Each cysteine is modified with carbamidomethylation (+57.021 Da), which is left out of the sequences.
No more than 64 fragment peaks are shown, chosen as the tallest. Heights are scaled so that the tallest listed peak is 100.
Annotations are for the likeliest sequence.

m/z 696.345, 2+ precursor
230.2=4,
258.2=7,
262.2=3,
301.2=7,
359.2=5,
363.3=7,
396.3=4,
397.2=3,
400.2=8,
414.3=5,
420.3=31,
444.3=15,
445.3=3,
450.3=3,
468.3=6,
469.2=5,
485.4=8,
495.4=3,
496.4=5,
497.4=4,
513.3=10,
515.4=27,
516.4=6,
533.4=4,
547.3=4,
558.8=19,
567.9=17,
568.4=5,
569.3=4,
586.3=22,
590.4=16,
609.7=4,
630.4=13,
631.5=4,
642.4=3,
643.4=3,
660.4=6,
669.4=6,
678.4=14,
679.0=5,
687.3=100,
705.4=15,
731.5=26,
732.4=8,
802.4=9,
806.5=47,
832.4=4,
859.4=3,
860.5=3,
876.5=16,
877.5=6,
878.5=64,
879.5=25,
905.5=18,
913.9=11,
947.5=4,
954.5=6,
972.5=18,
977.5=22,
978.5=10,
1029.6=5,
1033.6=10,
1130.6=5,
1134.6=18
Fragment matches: 262.2 is y2 +SR | 363.3 is y3 +T | 420.3 is y4 +G | 533.4 is y5 +L | 590.4 is y6 +G | 705.4 is y7 +D | 806.5 is y8 +T | 905.5 is y9 +V | 1033.6 is y10 +Q | 1134.6 is y11 +T | 567.9 is y11++ | 258.2 is b2 +AW | 359.2 is b3 +T | 586.3 is b5 +QV | 802.4 is b7 +TD | 859.4 is b8 +G | 972.5 is b9 +L | 1029.6 is b10 +G | 1130.6 is b11 +T | 515.4 is y5-H2O | 444.3 is y9-H2O++ | 669.4 is b6-H2O | 954.5 is b9-H2O | 230.2 is a2
Match: AWTQVTDGLGTSR
How sure: 0.99
Not ruled out: nothing close
Chemical formula: C59H94N18O21
Matched intensity: 41%
Cleavages seen: 10 of 12
Taxon: Prymnesium parvum
Order taken from the database: A1-W2, S12-R13

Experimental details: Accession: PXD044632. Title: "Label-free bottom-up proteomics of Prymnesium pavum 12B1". The sample under study is from Prymnesium parvum. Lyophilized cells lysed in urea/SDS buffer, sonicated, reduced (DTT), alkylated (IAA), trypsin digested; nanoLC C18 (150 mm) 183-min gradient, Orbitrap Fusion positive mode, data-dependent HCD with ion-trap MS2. Sample conditions: strain: 12B1; material: lyophilized cell pellet; extract: tryptic peptides (urea/SDS lysate). Proteolytic enzyme: trypsin. Precursors were fragmented using CID; instrument: Orbitrap Fusion. MS2 resolution: low (0.5 m/z tolerance).